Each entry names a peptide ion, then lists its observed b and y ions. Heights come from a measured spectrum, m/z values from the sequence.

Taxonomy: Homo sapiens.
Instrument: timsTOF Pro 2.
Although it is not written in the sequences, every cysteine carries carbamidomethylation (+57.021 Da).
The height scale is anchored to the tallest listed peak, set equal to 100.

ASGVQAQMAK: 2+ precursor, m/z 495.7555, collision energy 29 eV
{216.098, 47} b3
{349.190, 53} y3
{443.225, 100} b5
{548.286, 51} y5
{642.321, 73} b7
{676.345, 39} y6
{773.361, 38} b8
{832.435, 27} y8
{844.398, 67} b9
{919.467, 40} y9

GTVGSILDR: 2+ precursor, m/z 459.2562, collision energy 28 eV
{403.230, 14} y3
{515.282, 10} b6
{603.346, 28} y5
{660.367, 100} y6
{759.436, 27} y7

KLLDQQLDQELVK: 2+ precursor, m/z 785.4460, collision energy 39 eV
{242.186, 78} b2
{470.297, 94} b4
{616.366, 100} y5
{731.393, 70} y6
{839.499, 95} b7
{844.477, 75} y7
{954.525, 65} b8
{972.536, 70} y8
{1082.584, 18} b9
{1100.595, 47} y9
{1211.627, 57} b10
{1215.622, 58} y10
{1324.711, 38} b11
{1328.706, 48} y11

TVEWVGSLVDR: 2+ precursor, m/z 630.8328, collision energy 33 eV
{330.166, 76} b3
{502.298, 40} y4
{516.245, 94} b4
{646.352, 45} y6
{672.335, 55} b6
{745.420, 48} y7
{931.500, 100} y8
{1060.542, 79} y9